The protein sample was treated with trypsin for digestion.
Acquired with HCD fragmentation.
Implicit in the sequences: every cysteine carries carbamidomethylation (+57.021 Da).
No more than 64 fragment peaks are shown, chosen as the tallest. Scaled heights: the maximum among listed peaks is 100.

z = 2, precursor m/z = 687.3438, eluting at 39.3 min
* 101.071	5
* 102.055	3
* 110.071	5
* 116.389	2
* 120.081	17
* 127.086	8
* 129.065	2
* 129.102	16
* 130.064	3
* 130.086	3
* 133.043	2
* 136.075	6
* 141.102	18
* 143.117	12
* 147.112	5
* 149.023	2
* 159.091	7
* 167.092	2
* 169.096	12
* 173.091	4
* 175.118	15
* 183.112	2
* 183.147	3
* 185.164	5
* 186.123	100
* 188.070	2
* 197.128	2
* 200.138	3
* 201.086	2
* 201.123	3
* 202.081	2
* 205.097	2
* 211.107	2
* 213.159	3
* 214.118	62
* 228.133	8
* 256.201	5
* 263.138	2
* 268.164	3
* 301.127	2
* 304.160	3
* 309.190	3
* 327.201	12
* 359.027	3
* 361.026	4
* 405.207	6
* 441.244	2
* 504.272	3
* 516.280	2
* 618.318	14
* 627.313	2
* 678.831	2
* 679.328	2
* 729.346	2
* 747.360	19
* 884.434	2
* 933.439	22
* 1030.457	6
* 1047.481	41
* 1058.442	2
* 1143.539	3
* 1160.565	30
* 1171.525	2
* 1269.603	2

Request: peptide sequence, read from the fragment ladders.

The precursor ion at m/z 687.3438 carries charge 2+, so its neutral mass is 1372.673 Da.

y ladder, starting at 19.018 for water plus a proton, read from the C-terminus:
y1 175.118: +156.100 = R
y2 304.160: +129.042 = E
y3 405.207: +101.047 = T
y4 504.272: +99.065 = V
y5 618.318: +114.046 = N
y6 747.360: +129.042 = E
y7 933.439: +186.079 = W
y8 1047.481: +114.042 = N
y9 1160.565: +113.084 = L/I
Beyond the last y ion, up to the whole peptide (MH+): 213.12 = possibly G + R, or N + V

Reading the b ions from the N-terminus, with a proton (1.007) as the start:
b2 214.118: +213.111 = possibly G + R, or N + V
b3 327.201: +113.083 = L/I
b4 441.244: +114.043 = N

Reading, N- to C-terminus: [213.111 Da]LNWENVTER (unresolved stretches are given as masses). L = Leu or Ile.

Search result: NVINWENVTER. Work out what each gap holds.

Gap 213.111 -> NV (213.111)
Total: 1372.674 Da calculated, 1372.673 Da from the precursor.

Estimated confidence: 99%
Identified fragments:
| m/z | ion |
|---|---|
| 102.06 | imm(E) |
| 159.09 | imm(W) |
| 175.12 | y1 |
| 183.11 | internal-VT-H2O |
| 185.16 | internal-VI-CO |
| 186.12 | a2 |
| 200.14 | internal-IN-CO |
| 201.12 | internal-VT |
| 213.16 | internal-VI |
| 214.12 | b2 |
| 228.13 | internal-IN |
| 301.13 | internal-NW |
| 304.16 | y2 |
| 309.19 | b3-H2O |
| 327.20 | b3 |
| 405.21 | y3 |
| 441.24 | b4 |
| 504.27 | y4 |
| 618.32 | y5 |
| 678.83 | parent-NH3(2+) |
| 679.33 | parent-NH3(2+) M+1 |
| 729.35 | y6-H2O |
| 747.36 | y6 |
| 933.44 | y7 |
| 1030.46 | y8-NH3 |
| 1047.48 | y8 |
| 1143.54 | y9-NH3 |
| 1160.57 | y9 |